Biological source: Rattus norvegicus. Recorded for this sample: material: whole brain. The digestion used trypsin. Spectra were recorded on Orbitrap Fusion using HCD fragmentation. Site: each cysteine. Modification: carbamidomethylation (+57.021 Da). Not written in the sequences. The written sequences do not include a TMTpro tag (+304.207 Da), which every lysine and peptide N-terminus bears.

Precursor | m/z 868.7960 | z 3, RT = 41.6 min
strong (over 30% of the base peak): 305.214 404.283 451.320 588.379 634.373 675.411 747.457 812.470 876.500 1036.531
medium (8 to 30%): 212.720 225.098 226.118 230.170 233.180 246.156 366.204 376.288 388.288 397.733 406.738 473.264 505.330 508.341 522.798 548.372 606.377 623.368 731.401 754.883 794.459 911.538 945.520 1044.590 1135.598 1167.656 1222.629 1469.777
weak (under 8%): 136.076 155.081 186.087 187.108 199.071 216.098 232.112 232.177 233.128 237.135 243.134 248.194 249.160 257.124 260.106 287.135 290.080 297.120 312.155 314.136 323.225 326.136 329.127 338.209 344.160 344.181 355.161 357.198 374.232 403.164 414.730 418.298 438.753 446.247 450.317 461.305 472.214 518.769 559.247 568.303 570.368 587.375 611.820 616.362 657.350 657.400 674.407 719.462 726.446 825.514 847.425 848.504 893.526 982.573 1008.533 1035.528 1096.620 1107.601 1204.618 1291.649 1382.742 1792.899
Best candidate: VTELECVSSQANAVHSHK, 99%
Modified residues: only the fixed ones
Chemical formula: C98[13C]14H184N28[15N]4O36S
Calculated monoisotopic mass: 2603.3623 Da
Intensity explained: 69%
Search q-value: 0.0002
Source protein: Homer protein homolog 1 (Homer1, Q9Z214)
Location: 241-258
Precursor neutral mass: 2603.366 Da
Annotated peaks: 451.320: y1; 588.379: y2; 675.411: y3; 338.209: y3^2; 812.470: y4; 406.738: y4^2; 911.538: y5; 982.573: y6; 1096.620: y7; 1167.656: y8; 1382.742: y10; 1469.777: y11; 404.283: b1; 505.330: b2; 634.373: b3; 747.457: b4; 876.500: b5; 1036.531: b6; 1135.598: b7; 1222.629: b8; 1792.899: b14; 570.368: y2-H2O; 657.400: y3-H2O; 794.459: y4-H2O; 397.733: y4-H2O^2; 893.526: y5-H2O; 616.362: b3-H2O; 1204.618: b8-H2O; 1291.649: b9-H2O; 376.288: a1; 606.377: a3; 719.462: a4; 848.504: a5; 1008.533: a6; 1107.601: a7; 186.087: internal AN; 187.108: internal VS; 216.098: internal SQ; 225.098: internal HS; 232.112: internal CV-CO; 237.135: internal VH; 243.134: internal EL; 257.124: internal ANA; 260.106: internal CV; 287.135: internal SQA; 290.080: internal EC; 344.181: internal TEL; 403.164: internal LEC; 305.214: cleaved tag